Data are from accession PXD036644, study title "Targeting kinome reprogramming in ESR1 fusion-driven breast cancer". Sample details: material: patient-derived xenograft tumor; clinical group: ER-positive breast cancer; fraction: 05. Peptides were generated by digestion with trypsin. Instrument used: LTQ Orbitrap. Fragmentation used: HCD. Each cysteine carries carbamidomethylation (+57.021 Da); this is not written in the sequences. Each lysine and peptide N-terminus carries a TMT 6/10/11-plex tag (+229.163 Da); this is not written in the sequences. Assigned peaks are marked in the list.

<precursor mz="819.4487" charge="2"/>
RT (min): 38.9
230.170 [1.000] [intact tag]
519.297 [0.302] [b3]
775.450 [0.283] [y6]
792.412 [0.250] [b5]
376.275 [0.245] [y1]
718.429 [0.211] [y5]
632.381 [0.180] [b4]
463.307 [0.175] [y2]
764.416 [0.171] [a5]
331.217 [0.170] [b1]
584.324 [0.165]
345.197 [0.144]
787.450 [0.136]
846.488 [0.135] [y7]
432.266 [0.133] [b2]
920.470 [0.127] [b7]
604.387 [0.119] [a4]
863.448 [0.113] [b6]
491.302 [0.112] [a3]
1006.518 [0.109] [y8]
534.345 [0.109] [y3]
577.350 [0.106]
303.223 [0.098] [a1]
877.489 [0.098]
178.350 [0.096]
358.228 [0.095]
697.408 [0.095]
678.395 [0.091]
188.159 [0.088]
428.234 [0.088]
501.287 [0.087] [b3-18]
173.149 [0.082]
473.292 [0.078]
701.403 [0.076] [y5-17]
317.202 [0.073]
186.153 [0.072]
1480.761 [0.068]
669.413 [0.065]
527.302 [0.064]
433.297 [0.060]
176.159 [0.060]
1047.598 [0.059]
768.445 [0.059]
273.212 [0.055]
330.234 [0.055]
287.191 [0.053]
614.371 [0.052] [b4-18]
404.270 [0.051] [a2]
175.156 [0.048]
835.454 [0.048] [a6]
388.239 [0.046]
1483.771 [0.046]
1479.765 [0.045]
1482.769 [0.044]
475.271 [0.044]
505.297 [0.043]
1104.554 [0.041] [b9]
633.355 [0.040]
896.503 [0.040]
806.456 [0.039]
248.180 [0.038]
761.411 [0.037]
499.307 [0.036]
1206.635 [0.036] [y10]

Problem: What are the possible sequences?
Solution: TTSLCAGPSASK
Match probability: 0.99

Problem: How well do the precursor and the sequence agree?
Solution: From the calculated m/z, 819.4503, an error of -1.9 ppm follows.